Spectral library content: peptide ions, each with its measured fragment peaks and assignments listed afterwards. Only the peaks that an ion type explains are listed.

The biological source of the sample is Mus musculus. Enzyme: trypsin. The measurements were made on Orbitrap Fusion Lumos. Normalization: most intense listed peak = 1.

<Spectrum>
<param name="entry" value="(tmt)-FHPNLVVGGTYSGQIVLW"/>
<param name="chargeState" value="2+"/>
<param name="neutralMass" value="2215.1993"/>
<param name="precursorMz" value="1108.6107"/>
<MZ>136.076 205.098 230.171 273.120 315.167 318.182 325.188 349.245 377.239 424.256 436.183 486.303 514.298 575.833 617.351 626.359 725.395 810.483 838.478 909.553 937.547 938.549 1036.615 1093.637 1150.653 1251.713</MZ>
<I>0.30 0.15 0.49 0.11 0.05 0.07 0.17 0.12 0.40 0.11 0.06 0.26 1.00 0.11 0.14 0.05 0.23 0.30 0.47 0.10 0.34 0.38 0.28 0.08 0.06 0.08</I>
<label>"Y immonium" "y1" "whole tag" "internal SGQ" "internal VGGT" "y2" "internal PNL" "a1" "b1" "internal PNLV" "internal YSGQ" "a2" "b2" "b9++" "b10-H2O++" "b10++" "b4" "a5" "b5" "a6" "b6" "b6 13C" "b7" "b8" "b9" "b10"</label>
</Spectrum>
Assignment confidence: 99%

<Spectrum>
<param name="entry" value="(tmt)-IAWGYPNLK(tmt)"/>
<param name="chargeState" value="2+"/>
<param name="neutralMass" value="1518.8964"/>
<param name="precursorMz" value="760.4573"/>
<MZ>230.171 315.146 315.260 325.188 343.255 376.277 386.298 414.293 489.361 572.378 600.373 603.405 657.394 700.458 792.463 820.458 863.521 920.543 1106.624 1177.660</MZ>
<I>1.00 0.02 0.28 0.02 0.48 0.16 0.03 0.18 0.05 0.04 0.06 0.02 0.14 0.27 0.07 0.07 0.03 0.05 0.02 0.02</I>
<label>"whole tag" "internal AWG" "a1" "internal PNL" "b1" "y1" "a2" "b2" "y2" "a3" "b3" "y3" "b4" "y4" "a5" "b5" "y5" "y6" "y7" "y8"</label>
</Spectrum>
Assignment confidence: 99%

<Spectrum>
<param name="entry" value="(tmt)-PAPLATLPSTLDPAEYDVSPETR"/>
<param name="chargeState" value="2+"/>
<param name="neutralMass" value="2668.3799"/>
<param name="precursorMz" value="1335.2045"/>
<MZ>141.103 158.093 169.097 175.119 183.149 185.092 199.108 211.144 227.103 230.170 259.140 276.167 282.182 298.140 327.224 328.151 370.266 383.230 398.261 413.167 461.204 485.236 495.313 502.263 514.251 572.267 576.231 580.403 589.294 608.398 651.440 670.354 679.435 688.363 752.487 762.472 780.483 786.368 803.390 865.572 875.554 893.566 966.453 1245.575 1246.576 1263.586 1406.811 1776.830 1777.829</MZ>
<I>0.04 0.05 0.09 0.22 0.05 0.06 0.05 0.07 0.10 1.00 0.09 0.42 0.07 0.14 0.08 0.04 0.64 0.04 0.99 0.05 0.07 0.21 0.07 0.18 0.15 0.06 0.23 0.31 0.12 0.33 0.16 0.04 0.43 0.67 0.12 0.14 0.42 0.04 0.05 0.07 0.06 0.19 0.11 0.05 0.06 0.99 0.04 0.04 0.06</I>
<label>"internal AP-CO" "y1-NH3" "internal AP" "y1" "internal PL-CO" "internal PS" "internal PE-CO" "internal PL" "internal PE" "whole tag" "y2-NH3" "y2" "internal APL" "internal PAE" "b1" "internal PET" "a2" "internal PLAT" "b2" "internal DPAE" "internal PAEY" "y4-NH3" "b3" "y4" "internal PSTLD" "y5-NH3" "internal PAEYD" "a4" "y5" "b4" "a5" "y6-H2O" "b5" "y6" "a6" "b6-H2O" "b6" "y7-NH3" "y7" "a7" "b7-H2O" "b7" "y8" "y11-H2O" "y11-H2O 13C" "y11" "b12" "y16" "y16 13C"</label>
</Spectrum>
Assignment confidence: 99%

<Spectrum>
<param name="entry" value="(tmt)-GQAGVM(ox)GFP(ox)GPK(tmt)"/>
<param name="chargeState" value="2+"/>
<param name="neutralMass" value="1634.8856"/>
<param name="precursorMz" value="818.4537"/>
<MZ>120.081 230.171 259.197 287.192 376.276 387.256 415.251 458.293 473.329 486.288 515.315 530.351 543.310 614.383 625.388 642.379 643.398 725.415 782.437 786.452 789.412 790.467 846.434 847.488 929.505 930.521 965.509 993.503 1029.592 1086.614 1099.575 1157.651</MZ>
<I>0.03 0.53 0.04 0.13 0.08 0.19 0.26 0.12 0.31 0.15 0.03 0.09 0.39 0.58 0.03 0.29 1.00 0.12 0.23 0.49 0.03 0.07 0.04 0.12 0.22 0.19 0.03 0.03 0.03 0.05 0.05 0.05</I>
<label>"F immonium" "whole tag" "a1" "b1" "y1" "a2" "b2" "a3" "y2" "b3" "a4" "y3" "b4" "a5" "y4-H2O" "b5" "y4" "b6-CH4SO" "b7-CH4SO" "precursor-CH4SO++" "b6" "y5" "b7" "y6" "b8-CH4SO" "y7-CH4SO" "a8" "b8" "y8-CH4SO" "y9-CH4SO" "b10-CH4SO" "y10-CH4SO"</label>
</Spectrum>
Assignment confidence: 90%